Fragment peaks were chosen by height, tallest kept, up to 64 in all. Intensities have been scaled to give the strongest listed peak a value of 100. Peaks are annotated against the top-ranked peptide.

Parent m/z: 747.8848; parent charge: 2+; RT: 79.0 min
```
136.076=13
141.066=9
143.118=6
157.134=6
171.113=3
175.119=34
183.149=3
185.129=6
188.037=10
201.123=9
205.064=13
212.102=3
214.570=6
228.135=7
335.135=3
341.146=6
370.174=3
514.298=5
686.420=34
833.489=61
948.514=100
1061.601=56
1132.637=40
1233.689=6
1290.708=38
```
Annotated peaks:
- y1 +R, 175.119
- y6, 686.420
- y7 +F, 833.489
- y8 +D, 948.514
- y9 +I, 1061.601
- y10 +A, 1132.637
- y11 +T, 1233.689
- y12 +G, 1290.708
- b2 +GM[Oxidation], 205.064
- b2-CH4SO, 141.066
- b5-CH4SO, 370.174
- int(GL-CO), 143.118
- int(AI-CO), 157.134
- int(GL), 171.113
- int(AI), 185.129
Matches:
#1 GM[Oxidation]GTAIDFGLEIVR	very high
Mods: oxidation on M2
Chemical formula: C65H107N17O21S
Matched intensity: 87%
Bonds covered: 8 of 13
Order taken from the database: G1-M2, G9-V13

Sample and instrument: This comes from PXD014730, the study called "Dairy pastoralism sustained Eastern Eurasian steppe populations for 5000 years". Experimental condition: organism: Homo sapiens (ancient); material: dental calculus; extract: demineralized, SP3 protein extraction. Digestion was done with trypsin. The mass spectrometer was Q Exactive.